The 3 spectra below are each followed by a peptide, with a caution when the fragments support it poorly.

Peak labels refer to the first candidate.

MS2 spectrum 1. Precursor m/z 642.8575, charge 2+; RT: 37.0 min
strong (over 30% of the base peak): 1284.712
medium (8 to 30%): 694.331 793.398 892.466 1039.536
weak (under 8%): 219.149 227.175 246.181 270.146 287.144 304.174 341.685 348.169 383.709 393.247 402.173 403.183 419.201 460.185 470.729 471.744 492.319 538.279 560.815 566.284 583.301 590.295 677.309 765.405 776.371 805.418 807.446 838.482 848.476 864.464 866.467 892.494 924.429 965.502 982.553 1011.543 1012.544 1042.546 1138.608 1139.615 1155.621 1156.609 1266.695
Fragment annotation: 1284.712: parent, 892.466: b7, 793.398: b6, 1039.536: b8, 694.331: b5, 765.405: a6, 492.319: y4, 393.247: y3, 304.174: b2, 1138.608: b9, 1011.543: a8, 677.309: b5-NH3, 776.371: b6-NH3, 246.181: y2, 402.173: b3-NH3, 560.815: y9-NH3^2+, 419.201: b3
Assignment: FRDFQVVFVK [99%]
Modified residues: none | Calculated mass: 1283.7026 Da | Precursor error: -1.7 ppm | Share of listed intensity explained: 78% | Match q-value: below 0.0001

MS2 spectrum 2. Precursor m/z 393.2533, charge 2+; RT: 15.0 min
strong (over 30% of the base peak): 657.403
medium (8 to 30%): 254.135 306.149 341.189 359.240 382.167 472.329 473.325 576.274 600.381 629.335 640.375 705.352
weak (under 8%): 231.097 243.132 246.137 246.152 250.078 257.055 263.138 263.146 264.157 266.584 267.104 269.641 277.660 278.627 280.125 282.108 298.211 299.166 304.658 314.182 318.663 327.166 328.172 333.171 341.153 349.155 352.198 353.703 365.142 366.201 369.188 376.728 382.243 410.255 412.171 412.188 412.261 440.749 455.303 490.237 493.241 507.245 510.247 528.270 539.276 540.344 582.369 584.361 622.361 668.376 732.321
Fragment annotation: 657.403: y6, 640.375: y6-NH3, 600.381: y5, 472.329: y4, 359.240: y3, 246.152: y2, 314.182: b3, 540.344: b5, 455.303: y4-NH3, 298.211: int(LLA)
Assignment: KGQLLAR [65%] / KGQILAR [30%]

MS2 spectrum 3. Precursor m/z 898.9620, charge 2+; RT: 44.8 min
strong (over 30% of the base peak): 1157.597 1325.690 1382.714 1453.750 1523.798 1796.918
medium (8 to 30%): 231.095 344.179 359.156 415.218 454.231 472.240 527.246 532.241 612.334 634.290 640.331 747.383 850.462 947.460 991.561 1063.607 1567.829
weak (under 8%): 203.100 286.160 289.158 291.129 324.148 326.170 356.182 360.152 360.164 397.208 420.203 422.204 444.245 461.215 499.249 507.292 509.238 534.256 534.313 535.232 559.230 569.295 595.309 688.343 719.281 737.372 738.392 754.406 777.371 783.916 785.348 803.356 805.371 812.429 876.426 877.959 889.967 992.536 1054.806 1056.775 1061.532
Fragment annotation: 1796.918: parent, 1382.714: y14, 1157.597: y11, 1325.690: y13, 1453.750: y15, 640.331: b7, 231.095: b2, 415.218: b4, 947.460: y9, 747.383: y7, 472.240: b5, 612.334: a7, 344.179: b3, 454.231: b5-H2O, 634.290: y6, 850.462: b9, 535.232: y5, 444.245: a5, 420.203: y4, 876.426: y8, 289.158: y3, 889.967: parent-H2O^2+, 783.916: y16^2+, 397.208: b4-H2O, 203.100: a2, 569.295: b6, 737.372: b8, 326.170: b3-H2O
Assignment: TEIAGPAPIAELVDMGGR [99%]
Modified residues: none | Calculated mass: 1795.9138 Da | Precursor error: -2.4 ppm | Share of listed intensity explained: 63% | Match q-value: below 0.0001

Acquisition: Sampled organism(s): Caulobacter vibrioides NA1000. Proteins were cut into peptides with trypsin. The instrument in this experiment was timsTOF Pro.